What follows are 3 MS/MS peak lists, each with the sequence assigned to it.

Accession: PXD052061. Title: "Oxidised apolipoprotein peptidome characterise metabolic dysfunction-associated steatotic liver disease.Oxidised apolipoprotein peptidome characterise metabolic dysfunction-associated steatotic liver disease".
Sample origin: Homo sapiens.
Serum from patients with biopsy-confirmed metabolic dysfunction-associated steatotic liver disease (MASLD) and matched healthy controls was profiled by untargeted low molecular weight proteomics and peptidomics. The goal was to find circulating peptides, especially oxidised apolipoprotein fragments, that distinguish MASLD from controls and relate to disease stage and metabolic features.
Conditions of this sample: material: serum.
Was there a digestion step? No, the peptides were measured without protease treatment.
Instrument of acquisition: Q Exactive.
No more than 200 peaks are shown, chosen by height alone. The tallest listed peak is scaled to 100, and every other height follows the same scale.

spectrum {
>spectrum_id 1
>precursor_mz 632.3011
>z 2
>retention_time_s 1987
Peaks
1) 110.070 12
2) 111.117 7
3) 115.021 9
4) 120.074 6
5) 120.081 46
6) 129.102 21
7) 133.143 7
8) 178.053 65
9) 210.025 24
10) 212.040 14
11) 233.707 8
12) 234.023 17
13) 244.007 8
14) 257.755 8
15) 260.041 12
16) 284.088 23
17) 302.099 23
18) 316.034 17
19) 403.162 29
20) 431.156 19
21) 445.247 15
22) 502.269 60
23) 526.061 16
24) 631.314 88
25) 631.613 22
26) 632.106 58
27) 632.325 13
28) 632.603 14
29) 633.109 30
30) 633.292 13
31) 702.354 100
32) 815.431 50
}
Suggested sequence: EGDFLAEGGGVRG
Estimated confidence: 90%
Next best: none close
Modified residues: none
Molecular formula: C53H82N16O20
Intensity explained: 39%
Bonds covered: 5 of 12
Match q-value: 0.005
From protein: Fibrinogen alpha chain (FGA, P02671)
Ions assigned: immonium F at 120.08; b3-H2O at 284.09; b3 at 302.10; b4-H2O at 431.16; y5 at 445.25; y6 at 502.27; y8 at 702.35; y9 at 815.43

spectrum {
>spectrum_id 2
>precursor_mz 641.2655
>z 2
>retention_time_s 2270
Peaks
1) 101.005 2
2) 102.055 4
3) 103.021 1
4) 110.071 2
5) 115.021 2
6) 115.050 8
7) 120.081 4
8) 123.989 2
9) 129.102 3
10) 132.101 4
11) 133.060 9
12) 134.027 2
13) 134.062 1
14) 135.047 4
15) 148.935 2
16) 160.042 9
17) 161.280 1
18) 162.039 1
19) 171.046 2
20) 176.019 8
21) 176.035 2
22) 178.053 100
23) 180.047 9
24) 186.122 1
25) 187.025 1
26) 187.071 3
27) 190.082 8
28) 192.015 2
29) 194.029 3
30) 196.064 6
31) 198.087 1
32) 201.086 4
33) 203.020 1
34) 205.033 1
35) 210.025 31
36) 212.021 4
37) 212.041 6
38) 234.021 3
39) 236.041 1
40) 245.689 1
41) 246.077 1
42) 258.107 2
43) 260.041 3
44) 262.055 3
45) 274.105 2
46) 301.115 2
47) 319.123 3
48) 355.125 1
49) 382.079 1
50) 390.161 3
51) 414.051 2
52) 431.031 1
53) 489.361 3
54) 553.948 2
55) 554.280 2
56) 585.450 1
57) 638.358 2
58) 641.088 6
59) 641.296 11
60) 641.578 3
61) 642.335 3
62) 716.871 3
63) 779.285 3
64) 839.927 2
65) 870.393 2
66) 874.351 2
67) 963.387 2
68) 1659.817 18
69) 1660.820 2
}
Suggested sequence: ADSGEGDFLAEGGG
Estimated confidence: 90%
Next best: none close
Modified residues: none
Molecular formula: C52H76N14O24
Intensity explained: 14%
Bonds covered: 7 of 13
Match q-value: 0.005
From protein: Fibrinogen alpha chain (FGA, P02671)
Ions assigned: immonium E at 102.06; y2-H2O at 115.05; immonium F at 120.08; y2 at 133.06; y2 isotope at 134.06; b2 at 187.07; y3 at 190.08; b3 at 274.11; y4-H2O at 301.12; y4 at 319.12; y5 at 390.16; b8 at 779.29; b9-H2O at 874.35

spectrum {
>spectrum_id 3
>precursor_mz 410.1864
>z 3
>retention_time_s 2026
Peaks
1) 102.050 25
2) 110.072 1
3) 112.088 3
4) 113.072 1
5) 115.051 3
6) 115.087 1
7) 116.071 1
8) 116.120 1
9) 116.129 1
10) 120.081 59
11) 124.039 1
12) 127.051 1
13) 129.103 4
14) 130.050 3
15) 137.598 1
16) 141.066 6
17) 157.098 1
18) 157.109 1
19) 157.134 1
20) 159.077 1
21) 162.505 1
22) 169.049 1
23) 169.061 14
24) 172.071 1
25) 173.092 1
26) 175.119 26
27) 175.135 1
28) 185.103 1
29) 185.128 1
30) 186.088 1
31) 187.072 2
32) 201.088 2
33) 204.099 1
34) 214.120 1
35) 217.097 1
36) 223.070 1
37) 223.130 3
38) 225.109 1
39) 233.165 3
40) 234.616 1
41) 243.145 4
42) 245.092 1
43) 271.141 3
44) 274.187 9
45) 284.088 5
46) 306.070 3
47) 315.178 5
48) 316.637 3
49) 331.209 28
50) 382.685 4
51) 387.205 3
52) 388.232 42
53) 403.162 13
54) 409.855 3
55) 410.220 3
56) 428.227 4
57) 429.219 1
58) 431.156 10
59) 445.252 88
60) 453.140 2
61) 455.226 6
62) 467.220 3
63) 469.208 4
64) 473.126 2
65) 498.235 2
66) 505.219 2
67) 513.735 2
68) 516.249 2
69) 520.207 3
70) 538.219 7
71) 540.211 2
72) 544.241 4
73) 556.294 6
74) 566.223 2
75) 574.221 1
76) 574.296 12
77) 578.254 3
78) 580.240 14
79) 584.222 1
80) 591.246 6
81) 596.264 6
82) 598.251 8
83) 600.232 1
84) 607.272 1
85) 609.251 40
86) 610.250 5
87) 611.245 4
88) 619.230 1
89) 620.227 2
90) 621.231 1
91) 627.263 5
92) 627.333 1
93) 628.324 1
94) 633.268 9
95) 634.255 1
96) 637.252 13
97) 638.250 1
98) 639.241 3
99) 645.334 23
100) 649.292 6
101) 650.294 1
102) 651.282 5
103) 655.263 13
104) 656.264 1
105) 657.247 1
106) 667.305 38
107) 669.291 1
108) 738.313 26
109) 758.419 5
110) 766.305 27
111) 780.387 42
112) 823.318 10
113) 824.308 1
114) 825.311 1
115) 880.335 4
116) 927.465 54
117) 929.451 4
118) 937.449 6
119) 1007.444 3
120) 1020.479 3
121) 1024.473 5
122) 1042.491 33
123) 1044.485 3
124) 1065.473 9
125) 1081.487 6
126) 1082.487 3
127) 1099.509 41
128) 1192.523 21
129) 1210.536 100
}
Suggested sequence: YM[Oxidation]C[Carbamidomethyl]IAENRVG
Estimated confidence: 95%
Next best: none close
Modified residues: oxidation on M2 and carbamidomethylation on C3
Molecular formula: C50H81N15O17S2
Intensity explained: 19%
Bonds covered: 6 of 9
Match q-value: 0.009
From protein: Roundabout homolog 2 (ROBO2, Q9HCK4)
Ions assigned: immonium R-NH3 at 112.09; y2-H2O at 157.10; y4^2+ at 223.13; y3 at 331.21; y4-NH3 at 428.23; y4 at 445.25; y5 at 574.30; b4 at 584.22; a5 at 627.26; b5-H2O at 637.25; b5-H2O isotope at 638.25; y6 at 645.33; b5 at 655.26; b5 isotope at 656.26; y7 at 758.42; b7-H2O at 880.34; y9 at 1065.47